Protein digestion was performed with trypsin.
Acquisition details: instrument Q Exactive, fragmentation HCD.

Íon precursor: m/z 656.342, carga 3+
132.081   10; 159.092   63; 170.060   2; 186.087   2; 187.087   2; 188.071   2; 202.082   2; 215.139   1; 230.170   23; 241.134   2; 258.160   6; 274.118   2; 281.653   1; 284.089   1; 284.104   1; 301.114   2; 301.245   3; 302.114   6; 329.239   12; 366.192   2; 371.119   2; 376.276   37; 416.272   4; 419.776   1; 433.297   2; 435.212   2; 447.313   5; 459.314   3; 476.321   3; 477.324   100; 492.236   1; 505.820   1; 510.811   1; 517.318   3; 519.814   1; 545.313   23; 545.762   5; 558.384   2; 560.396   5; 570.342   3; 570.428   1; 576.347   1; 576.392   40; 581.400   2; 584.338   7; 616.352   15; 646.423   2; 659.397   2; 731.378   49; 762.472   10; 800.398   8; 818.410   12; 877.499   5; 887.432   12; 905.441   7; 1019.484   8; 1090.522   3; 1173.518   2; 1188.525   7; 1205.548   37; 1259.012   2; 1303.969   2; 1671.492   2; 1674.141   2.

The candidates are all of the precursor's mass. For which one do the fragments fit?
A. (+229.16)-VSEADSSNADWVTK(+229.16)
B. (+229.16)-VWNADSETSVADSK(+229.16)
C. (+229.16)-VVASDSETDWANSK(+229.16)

Answer: A
A count of matched b and y ions gives 15 for A, 2 for B and 2 for C.

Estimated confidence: firm, 99%
Assignments:
376.276  y1 +K(+229.16)
477.324  y2 +T
576.392  y3 +V
762.472  y4 +W
877.499  y5 +D
329.239  b1 +(+229.16)-V
416.272  b2 +S
545.313  b3 +E
616.352  b4 +A
731.378  b5 +D
818.410  b6 +S
905.441  b7 +S
1019.484  b8 +N
1090.522  b9 +A
1205.548  b10 +D
459.314  y2-H2O
558.384  y3-H2O
800.398  b6-H2O
887.432  b7-H2O
1188.525  b10-NH3
301.245  a1
517.318  a3
186.087  int. NA
202.082  int. SN
274.118  int. DW-CO
301.114  int. NAD
302.114  int. DW
159.092  imm(W)
230.170  cleaved tag